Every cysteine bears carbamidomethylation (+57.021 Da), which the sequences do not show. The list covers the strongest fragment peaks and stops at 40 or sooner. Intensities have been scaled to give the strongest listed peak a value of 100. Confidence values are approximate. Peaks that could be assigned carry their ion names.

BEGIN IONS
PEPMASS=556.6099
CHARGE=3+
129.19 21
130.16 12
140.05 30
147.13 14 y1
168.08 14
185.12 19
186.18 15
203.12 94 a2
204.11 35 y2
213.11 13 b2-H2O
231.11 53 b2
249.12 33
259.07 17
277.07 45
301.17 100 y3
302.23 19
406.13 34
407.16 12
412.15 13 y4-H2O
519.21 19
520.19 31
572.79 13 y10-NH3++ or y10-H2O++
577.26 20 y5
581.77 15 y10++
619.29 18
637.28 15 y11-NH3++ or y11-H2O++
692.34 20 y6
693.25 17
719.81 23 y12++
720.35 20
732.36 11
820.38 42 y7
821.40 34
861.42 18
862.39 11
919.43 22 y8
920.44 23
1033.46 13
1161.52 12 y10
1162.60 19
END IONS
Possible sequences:
1. TEFEELVKDFEPGK	99%
Modifications: none
Elemental formula: C76H114N16O26
Calculated monoisotopic mass: 1666.8090 Da
Precursor error: -0.7 ppm
Backbone bonds with an ion: 9 of 13
Organism: Trichodesmium erythraeum
Measured neutral mass: 1666.808 Da
Order not shown by the fragments: T1-E2, F3-E4, E5-L6, F10-E11

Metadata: The specimen is from Trichodesmium erythraeum IMS101. Experimental condition: strain: IMS101. Digested with trypsin. Recorded on Orbitrap Fusion. Low-resolution MS/MS; allow 0.5 m/z on fragment masses.